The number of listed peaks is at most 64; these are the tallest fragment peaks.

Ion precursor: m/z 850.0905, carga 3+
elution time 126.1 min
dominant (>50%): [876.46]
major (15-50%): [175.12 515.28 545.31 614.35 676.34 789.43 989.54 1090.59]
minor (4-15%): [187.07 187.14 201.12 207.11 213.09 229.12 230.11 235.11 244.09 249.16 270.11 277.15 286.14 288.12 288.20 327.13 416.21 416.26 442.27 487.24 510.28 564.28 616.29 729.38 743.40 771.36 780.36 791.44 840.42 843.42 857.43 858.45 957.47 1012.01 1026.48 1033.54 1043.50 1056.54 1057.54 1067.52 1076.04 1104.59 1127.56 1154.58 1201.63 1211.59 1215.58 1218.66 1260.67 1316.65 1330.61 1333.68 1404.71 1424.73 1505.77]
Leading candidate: TAKDVVENGETADQTLSLMEQLR, 99%
Precursor mass error: +0.4 ppm
Intensity explained: 74%
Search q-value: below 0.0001
Organism: Homo sapiens
Stretches of unproven order: T1-D4, G9-E10
Fragment annotation:
175.12	y1
187.07	int. GE
201.12	int. LS
229.12	int. VE
230.11	int. QT
244.09	int. EN
270.11	int. GET-H2O
288.12	int. GET
288.20	y2
416.21	b4
416.26	y3
442.27	int. KDVV
515.28	b5
545.31	y4
614.35	b6
676.34	y5
743.40	b7
771.36	b15-H2O 2+
780.36	b15 2+
789.43	y6
840.42	b8-NH3
857.43	b8
858.45	y7-H2O
876.46	y7
989.54	y8
1026.48	b10-NH3
1043.50	b10
1090.59	y9
1201.63	y10-NH3
1215.58	b12
1218.66	y10
1316.65	y11-NH3
1330.61	b13
1333.68	y11
1404.71	y12
1505.77	y13

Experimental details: Organisms in this study: Homo sapiens and Mus musculus. The proteins had been digested by trypsin. Run on Q Exactive.